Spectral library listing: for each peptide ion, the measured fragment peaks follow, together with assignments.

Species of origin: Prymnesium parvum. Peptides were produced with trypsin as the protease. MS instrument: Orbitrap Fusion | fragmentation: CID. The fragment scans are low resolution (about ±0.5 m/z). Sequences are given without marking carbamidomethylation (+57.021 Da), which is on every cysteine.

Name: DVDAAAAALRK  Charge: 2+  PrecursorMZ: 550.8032
175.17; 8%,
187.12; 31% [a2],
215.12; 18% [b2],
221.08; 9%,
258.10; 9%,
273.14; 5%,
279.01; 5%,
295.10; 6%,
303.26; 15% [y2],
304.10; 9%,
305.13; 13%,
314.07; 8%,
322.25; 45%,
329.17; 7%,
330.15; 48% [b3],
357.18; 6%,
369.09; 7%,
373.19; 12% [a4],
385.21; 6%,
386.24; 25% [y8^2],
401.20; 33% [b4],
404.24; 7%,
416.32; 24% [y3],
426.27; 11%,
427.20; 7%,
430.20; 6%,
435.24; 5%,
443.81; 59% [y9^2],
454.13; 7% [b5-H2O],
457.26; 12%,
457.88; 20%,
472.11; 39% [b5],
472.86; 5%,
483.20; 6%,
487.42; 48% [y4],
493.31; 31% [y10^2],
498.26; 9%,
501.17; 7%,
515.16; 7%,
518.21; 8%,
525.19; 6% [b6-H2O],
527.50; 5%,
529.04; 6%,
532.18; 9%,
532.58; 7%,
533.15; 23%,
536.34; 10%,
541.21; 14%,
541.75; 32% [prec-H2O^2],
542.34; 16%,
543.25; 21% [b6],
544.37; 6% [b6 isotope],
558.34; 67% [y5],
578.35; 9%,
614.25; 19% [b7],
629.46; 100% [y6],
685.30; 6% [b8],
686.30; 9%,
700.45; 70% [y7],
740.38; 14%,
771.45; 24% [y8],
886.58; 43% [y9],
887.53; 7% [y9 isotope],
954.55; 25% [b10]
Conf.: 99%